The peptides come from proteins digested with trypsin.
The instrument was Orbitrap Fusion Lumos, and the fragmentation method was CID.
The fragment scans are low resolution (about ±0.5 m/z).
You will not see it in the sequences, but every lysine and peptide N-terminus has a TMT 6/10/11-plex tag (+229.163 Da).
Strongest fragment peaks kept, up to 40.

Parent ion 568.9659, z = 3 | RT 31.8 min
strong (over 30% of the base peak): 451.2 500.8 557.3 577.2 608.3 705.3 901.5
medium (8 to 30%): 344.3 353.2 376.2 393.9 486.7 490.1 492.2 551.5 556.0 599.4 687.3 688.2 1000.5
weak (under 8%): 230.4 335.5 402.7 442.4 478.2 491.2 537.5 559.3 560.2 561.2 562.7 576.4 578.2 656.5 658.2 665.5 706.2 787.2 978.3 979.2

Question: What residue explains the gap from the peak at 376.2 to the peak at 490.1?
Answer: Peak-to-peak difference 113.9; matches asparagine (N), residue mass 114.0.

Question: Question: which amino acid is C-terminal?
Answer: Lysine (K).

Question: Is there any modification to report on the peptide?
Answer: No reportable modification.

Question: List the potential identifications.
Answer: DSPEENVQSNK
Reliability: secure

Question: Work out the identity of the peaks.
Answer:
| m/z | ion |
|---|---|
| 353.2 | y4++ |
| 376.2 | y1 |
| 393.9 | b5++ or y5-H2O++ |
| 402.7 | y5++ |
| 451.2 | b6++ |
| 490.1 | y2 |
| 491.2 | y2 M+1 |
| 492.2 | b7-H2O++ or b7-NH3++ |
| 500.8 | b7++ |
| 560.2 | y3-NH3 |
| 561.2 | y3-NH3 M+1 |
| 577.2 | y3 |
| 578.2 | y3 M+1 |
| 599.4 | b9-H2O++ |
| 608.3 | b9++ |
| 658.2 | b4 |
| 687.3 | y4-H2O |
| 705.3 | y4 |
| 706.2 | y4 M+1 |
| 787.2 | b5 |
| 901.5 | b6 or y6-NH3 |
| 1000.5 | b7 |

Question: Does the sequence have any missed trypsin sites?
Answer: Count: 0.